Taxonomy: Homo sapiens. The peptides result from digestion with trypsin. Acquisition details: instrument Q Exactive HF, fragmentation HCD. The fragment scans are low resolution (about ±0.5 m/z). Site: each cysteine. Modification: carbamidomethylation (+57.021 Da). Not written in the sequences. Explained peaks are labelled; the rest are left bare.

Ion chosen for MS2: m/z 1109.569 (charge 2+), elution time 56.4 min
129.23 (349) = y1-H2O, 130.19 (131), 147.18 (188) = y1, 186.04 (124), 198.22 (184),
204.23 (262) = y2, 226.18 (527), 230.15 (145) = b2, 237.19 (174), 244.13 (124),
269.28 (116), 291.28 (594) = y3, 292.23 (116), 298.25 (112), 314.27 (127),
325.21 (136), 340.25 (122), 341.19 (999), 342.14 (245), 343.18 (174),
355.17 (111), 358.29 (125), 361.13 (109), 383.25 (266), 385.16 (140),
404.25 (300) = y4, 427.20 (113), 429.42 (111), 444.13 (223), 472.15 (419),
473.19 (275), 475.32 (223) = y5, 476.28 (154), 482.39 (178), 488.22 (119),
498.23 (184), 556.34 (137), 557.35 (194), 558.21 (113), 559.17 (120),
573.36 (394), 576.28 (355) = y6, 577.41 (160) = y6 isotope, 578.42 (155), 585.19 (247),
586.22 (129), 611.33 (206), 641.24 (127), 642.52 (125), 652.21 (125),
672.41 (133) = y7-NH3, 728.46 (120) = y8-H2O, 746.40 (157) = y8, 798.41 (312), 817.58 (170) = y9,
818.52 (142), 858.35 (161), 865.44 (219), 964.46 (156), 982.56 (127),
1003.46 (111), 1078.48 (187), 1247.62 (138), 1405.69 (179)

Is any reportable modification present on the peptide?
No.

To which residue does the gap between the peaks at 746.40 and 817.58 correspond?
Difference 71.18, in line with alanine (A) (residue mass 71.04).

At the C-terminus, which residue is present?
K = lysine.

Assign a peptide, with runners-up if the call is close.
TKPQDMISAGGESVAGITAISGK 95%

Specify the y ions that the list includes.
y1, y2, y3, y4, y5, y6, y8 and y9.